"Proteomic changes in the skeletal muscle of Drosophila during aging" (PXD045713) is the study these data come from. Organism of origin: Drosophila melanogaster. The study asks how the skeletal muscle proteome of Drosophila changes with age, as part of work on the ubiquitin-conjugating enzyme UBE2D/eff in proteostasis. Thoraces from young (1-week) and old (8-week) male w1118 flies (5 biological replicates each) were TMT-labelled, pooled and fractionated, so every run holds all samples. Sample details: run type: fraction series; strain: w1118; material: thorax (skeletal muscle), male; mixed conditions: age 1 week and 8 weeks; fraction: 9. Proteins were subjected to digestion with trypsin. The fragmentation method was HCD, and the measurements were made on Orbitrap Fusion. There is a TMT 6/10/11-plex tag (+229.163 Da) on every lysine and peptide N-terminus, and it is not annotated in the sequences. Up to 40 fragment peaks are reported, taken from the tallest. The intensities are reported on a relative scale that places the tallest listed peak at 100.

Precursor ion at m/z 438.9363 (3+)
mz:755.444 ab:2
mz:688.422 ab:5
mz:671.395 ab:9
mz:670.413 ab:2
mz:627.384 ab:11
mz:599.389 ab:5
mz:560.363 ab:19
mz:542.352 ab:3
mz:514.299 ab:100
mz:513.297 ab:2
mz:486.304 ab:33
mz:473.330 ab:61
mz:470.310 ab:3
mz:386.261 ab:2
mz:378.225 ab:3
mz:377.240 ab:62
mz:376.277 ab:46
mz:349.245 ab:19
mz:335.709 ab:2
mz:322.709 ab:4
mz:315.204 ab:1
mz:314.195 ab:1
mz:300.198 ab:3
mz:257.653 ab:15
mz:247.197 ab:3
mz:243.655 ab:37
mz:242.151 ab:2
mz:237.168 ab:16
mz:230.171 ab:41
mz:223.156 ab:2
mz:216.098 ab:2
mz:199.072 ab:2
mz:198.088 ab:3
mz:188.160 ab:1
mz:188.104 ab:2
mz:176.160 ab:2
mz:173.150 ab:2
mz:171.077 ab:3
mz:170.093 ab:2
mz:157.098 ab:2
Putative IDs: {"FHIQSPK": "99%"}
Explained intensity: 87% | Backbone bonds with an ion: 6 of 6 | Protein match: Apolipophorins (apolpp, Q9V496)
Labelled peaks: 188.104: int(QS-CO); 198.088: int(QS-H2O); 216.098: int(QS); 230.171: intact tag; 237.168: y2++; 242.151: int(IQ); 257.653: b2++; 314.195: b3++; 335.709: y4-H2O++; 349.245: a1; 376.277: y1; 377.240: b1; 378.225: b4++; 473.330: y2; 486.304: a2; 514.299: b2; 542.352: y3-H2O; 560.363: y3; 599.389: a3; 627.384: b3; 670.413: y4-H2O; 671.395: y4-NH3; 688.422: y4; 755.444: b4